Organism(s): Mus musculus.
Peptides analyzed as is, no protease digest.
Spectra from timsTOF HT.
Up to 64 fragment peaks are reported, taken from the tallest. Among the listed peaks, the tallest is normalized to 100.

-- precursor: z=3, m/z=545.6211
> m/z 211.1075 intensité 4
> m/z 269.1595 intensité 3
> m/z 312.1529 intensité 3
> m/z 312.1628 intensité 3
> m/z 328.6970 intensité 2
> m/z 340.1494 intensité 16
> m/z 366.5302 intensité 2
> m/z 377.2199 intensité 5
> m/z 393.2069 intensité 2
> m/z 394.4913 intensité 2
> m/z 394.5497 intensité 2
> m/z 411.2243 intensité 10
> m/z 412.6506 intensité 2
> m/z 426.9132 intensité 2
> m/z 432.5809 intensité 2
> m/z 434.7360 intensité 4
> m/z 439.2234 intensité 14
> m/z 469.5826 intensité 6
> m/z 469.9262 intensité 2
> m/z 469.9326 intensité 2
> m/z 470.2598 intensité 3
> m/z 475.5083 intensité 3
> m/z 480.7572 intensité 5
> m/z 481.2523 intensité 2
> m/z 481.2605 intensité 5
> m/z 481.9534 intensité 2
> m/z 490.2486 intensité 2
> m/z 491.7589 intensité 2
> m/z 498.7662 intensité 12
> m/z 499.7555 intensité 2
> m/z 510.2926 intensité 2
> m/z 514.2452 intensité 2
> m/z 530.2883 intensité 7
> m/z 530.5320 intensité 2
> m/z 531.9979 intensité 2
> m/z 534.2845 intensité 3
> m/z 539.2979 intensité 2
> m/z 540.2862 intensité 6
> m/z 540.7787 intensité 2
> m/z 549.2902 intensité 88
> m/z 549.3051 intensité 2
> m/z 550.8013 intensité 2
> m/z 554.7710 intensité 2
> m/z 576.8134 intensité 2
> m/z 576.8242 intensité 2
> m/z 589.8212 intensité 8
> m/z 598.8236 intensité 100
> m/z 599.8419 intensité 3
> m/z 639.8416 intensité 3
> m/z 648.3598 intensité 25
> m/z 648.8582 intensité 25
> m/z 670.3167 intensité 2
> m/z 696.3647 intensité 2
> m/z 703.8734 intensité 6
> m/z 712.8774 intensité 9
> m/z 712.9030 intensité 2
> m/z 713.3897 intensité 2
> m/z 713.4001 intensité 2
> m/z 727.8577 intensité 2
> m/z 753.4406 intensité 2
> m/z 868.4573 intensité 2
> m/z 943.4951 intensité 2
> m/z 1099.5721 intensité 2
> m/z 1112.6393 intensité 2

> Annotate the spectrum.
269.16: y2 +LH
753.44: y6
377.22: y6(2+)
868.46: y7 +D
434.74: y7(2+)
498.77: y8(2+) +Q
549.29: y9(2+) +T
598.82: y10(2+) +V
648.36: y11(2+) +V
712.88: y12(2+) +E
211.11: b2 +[Gln->pyro-Glu]-QV
340.15: b3 +E
439.22: b4 +V
490.25: y8-17(2+)
540.29: y9-18(2+)
540.78: y9-17(2+)
589.82: y10-18(2+)
639.84: y11-17(2+)
703.87: y12-18(2+)
312.15: a3
411.22: a4
648.86: y11(2+) 13C

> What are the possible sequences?
[Gln->pyro-Glu]-QVEVVTQDERKALH
Confidence: very strong, 99%
Other contenders: none

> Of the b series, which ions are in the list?
b2, b3 and b4.

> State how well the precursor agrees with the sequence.
By calculation the m/z is 545.6214, which means an error of -0.6 ppm.